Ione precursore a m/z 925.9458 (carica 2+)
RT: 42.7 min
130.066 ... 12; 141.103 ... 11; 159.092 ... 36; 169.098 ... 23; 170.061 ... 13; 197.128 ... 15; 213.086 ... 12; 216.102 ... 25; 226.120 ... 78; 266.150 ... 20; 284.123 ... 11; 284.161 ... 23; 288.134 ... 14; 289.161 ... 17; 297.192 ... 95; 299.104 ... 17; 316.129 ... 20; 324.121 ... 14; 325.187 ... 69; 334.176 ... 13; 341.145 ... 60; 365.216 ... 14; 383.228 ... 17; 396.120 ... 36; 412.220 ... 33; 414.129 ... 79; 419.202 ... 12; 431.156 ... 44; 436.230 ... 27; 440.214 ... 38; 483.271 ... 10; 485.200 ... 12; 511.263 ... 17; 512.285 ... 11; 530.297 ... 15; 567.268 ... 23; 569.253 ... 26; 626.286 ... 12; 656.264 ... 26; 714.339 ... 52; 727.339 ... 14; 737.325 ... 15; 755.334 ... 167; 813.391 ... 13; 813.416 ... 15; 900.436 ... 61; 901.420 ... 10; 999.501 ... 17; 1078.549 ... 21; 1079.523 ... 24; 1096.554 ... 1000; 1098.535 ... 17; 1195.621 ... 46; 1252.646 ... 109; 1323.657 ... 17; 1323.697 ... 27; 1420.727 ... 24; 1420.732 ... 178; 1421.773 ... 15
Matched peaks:
- 289.161: y3
- 436.230: y4
- 567.268: y5
- 714.339: y6
- 813.416: y7
- 900.436: y8
- 999.501: y9
- 1096.554: y10
- 1195.621: y11
- 1252.646: y12
- 1323.697: y13
- 1420.732: y14
- 316.129: b2
- 431.156: b3
- 656.264: b6
- 755.334: b7
- 419.202: y4-17
- 1078.549: y10-18
- 1079.523: y10-17
- 737.325: b7-18
- 288.134: a2
- 727.339: a7
- 141.103: int. PA-28
- 169.098: int. PA
- 197.128: int. VP
- 213.086: int. DP
- 226.120: int. PAG
- 266.150: int. PVS-18
- 284.123: int. DPA
- 284.161: int. PVS
- 325.187: int. PAGV
- 334.176: int. SVF
- 341.145: int. DPAG
- 383.228: int. VPVS
- 530.297: int. PVSVF
- 159.092: imm W
Match: WEDPAGVPVSVFMFGGR (prob. 0.99)
Modifications: none
Elemental formula: C86H123N21O23S
Calculated monoisotopic mass: 1849.8821 Da
Error: -2.8 ppm
Explained intensity: 81%
Bond coverage: 13 of 16
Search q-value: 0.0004
Order not fixed by the main ion series: W1-E2, G15-R17

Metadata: The sample was obtained from Taenia hydatigena. The study compares the proteomes of two parts of the larval cyst (Cysticercus tenuicollis) of the canine tapeworm Taenia hydatigena: the scolex (CS) and the cyst without the scolex (CWS). The cysts were collected from the mesentery of slaughtered sheep and profiled by label-free LC-MS/MS, with selected proteins validated by Western blotting. Digest: trypsin. Which instrument? TripleTOF 5600.